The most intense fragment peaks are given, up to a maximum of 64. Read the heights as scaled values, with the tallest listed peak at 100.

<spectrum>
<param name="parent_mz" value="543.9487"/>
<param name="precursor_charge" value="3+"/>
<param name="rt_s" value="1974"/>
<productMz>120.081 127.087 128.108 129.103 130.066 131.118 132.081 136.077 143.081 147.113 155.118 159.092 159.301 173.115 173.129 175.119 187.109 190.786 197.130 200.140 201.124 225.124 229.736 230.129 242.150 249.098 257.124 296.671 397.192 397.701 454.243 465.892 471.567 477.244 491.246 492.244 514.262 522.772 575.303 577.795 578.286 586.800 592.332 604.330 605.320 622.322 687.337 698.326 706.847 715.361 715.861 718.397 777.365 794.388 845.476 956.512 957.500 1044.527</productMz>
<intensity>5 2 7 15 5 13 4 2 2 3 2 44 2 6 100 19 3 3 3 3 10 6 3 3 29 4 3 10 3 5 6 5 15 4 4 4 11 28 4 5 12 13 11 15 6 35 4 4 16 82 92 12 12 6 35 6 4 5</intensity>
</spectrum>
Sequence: TVWAQHLSDNFRR
Probability correct: 0.99
Precursor mass error: +4.4 ppm | Share of listed intensity explained: 69% | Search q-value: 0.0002 | From protein: Large ribosomal subunit protein uL3 (rpl3, P34113) | Residues: 104-116 | Protein's organism: Dictyostelium discoideum
Assignments:
y1 175.119
y4 592.332
y4^2 296.671
y6 794.388
y6^2 397.701
y7^2 454.243
y8 1044.527
y8^2 522.772
y9^2 586.800
y10^2 622.322
y11^2 715.361
y11^3 477.244
b2 201.124
y4-NH3 575.303
y6-NH3 777.365
y8-NH3^2 514.262
y9-H2O^2 577.795
y9-NH3^2 578.286
y11-NH3^2 706.847
a2 173.129
Imm-F 120.081
Imm-W 159.092
y11^2 13C 715.861

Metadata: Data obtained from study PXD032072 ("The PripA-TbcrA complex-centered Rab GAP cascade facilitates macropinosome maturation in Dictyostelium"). Taxonomy: Dictyostelium discoideum. The study identifies the PripA-TbcrA complex acting as a Rab GAP cascade during macropinosome maturation in Dictyostelium. Proteins bound to PripA-GFP were pulled down with anti-GFP beads, separated by SDS-PAGE, and each lane was cut into three slices for LC-MS/MS. Proteins were subjected to digestion with trypsin. Mass spectrometer: Q Exactive. Fragmentation method: HCD.